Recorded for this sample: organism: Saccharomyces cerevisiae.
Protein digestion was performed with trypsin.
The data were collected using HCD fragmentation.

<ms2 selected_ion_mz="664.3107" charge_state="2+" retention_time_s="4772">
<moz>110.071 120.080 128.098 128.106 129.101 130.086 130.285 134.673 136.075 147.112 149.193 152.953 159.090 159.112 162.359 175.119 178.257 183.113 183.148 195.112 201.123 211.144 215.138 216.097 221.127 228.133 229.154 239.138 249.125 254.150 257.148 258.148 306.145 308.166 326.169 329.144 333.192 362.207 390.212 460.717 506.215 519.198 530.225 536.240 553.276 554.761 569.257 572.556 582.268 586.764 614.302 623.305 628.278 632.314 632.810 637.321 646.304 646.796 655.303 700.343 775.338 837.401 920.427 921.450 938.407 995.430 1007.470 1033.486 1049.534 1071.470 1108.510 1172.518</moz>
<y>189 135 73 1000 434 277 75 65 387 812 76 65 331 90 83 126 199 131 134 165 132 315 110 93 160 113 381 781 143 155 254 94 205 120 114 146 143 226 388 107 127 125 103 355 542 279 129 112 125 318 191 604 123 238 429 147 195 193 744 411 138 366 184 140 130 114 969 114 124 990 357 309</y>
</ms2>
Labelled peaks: y_1 at 147.112, y_2 at 333.192, y_3 at 390.212, y_4 at 553.276, y_5 at 700.343, y_6 at 837.401, y_8 at 1071.470, y_8++ at 536.240, y_9 at 1172.518, y_9++ at 586.764, b_2 at 257.148, b_5 at 628.278, b_6 at 775.338, b_7 at 938.407, b_8 at 995.430, y_1-H2O at 129.101, y_1-NH3 at 130.086, y_8-CH4SO at 1007.470, y_9-CH4SO++ at 554.761, b_2-H2O at 239.138, b_3-H2O at 326.169, a_1 at 128.106, a_2 at 229.154, prec-CH4SO++ at 632.314, prec-H2O++ at 655.303, internal SM[Oxidation]HF at 519.198, immonium H at 110.071, immonium F at 120.080, immonium Y at 136.075, immonium W at 159.090
Peptide candidates: {"[Acetyl]-LTSM[Oxidation]HFYGWK": "45%", "[Acetyl]-ITSM[Oxidation]HFYGWK": "45%"}
Leucine and isoleucine cannot be told apart here.
Precursor neutral mass: 1326.607 Da